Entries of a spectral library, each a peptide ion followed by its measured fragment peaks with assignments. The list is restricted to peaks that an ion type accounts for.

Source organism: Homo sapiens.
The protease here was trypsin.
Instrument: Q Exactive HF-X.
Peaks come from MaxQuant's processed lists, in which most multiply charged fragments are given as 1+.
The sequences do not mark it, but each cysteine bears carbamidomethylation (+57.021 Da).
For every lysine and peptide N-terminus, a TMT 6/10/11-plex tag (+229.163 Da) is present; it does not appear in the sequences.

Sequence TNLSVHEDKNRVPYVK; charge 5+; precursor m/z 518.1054
110.071 263 imm(H)
112.087 21 imm(R-17)
136.076 27 imm(Y)
230.170 155 intact tag
267.109 25 int HE
331.218 46 b1
376.276 135 y1
417.266 31 a2
445.262 343 b2
475.345 83 y2
530.351 64 a3
558.346 183 b3
617.383 27 a4
627.368 131 b4-18
638.409 34 y3
645.378 229 b4
716.453 27 a5
726.439 29 b5-18
735.461 160 y4
744.447 63 b5
1461.933 162 y8
1576.961 170 y9
1706.004 433 y10
1735.953 49 b11-17
1752.979 22 b11
1826.041 32 y11-17
1835.022 30 b12-17
1843.063 999 y11
1942.131 239 y12
2011.153 34 y13-18
2029.164 189 y13
Conf.: near certain

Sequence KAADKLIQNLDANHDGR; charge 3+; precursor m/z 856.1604
110.071 49 imm(H)
158.092 12 y1-17
175.119 46 y1
230.170 137 intact tag
232.140 257 y2
347.167 18 y3
484.225 13 y4
587.428 25 b1
669.306 152 y6
784.332 24 y7
844.530 126 b4
897.416 12 y8
1011.461 23 y9
1139.520 28 y10
1201.786 56 b5
1252.600 22 y11
1286.877 39 a6
1314.870 75 b6
1399.962 30 a7
1427.955 88 b7
1556.012 47 b8
1670.062 40 b9
1722.942 87 y13
1783.142 16 b10
1898.170 172 b11
1969.212 19 b12
2083.250 34 b13
2318.308 22 b15-17
2335.331 95 b15
2566.471 999 prec
Conf.: near certain

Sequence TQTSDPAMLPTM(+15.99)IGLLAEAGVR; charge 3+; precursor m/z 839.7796
104.053 228 imm(M)
175.119 270 y1
230.170 518 intact tag
328.132 140 int PTM(+15.99)-18
346.143 165 int PTM(+15.99)
402.246 196 y4
602.325 194 y6
715.409 177 y7
744.371 95 b5-18
762.383 999 b5
828.494 110 y8
859.436 230 b6
885.515 596 y9
902.479 105 a7
930.472 880 b7
998.598 288 y10
1033.515 117 a8
1061.513 583 b8
1174.597 253 b9
1279.735 630 y13-64
1343.732 167 y13
Conf.: near certain

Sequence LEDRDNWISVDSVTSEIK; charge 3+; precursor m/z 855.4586
159.092 119 imm(W)
230.170 999 intact tag
376.276 683 y1
489.360 259 y2
618.403 94 y3
705.435 221 y4
788.426 317 y12-17(2+)
806.483 334 y5
858.452 173 b5
992.584 148 y7
1107.608 94 y8
1130.580 235 a7
1158.576 159 b7
1243.662 181 a8
1271.661 136 b8
1340.679 92 b9-18
1358.691 261 b9
1572.787 739 b11
1641.808 143 b12-18
1659.819 303 b12
1758.889 89 b13
2564.362 824 prec
Conf.: near certain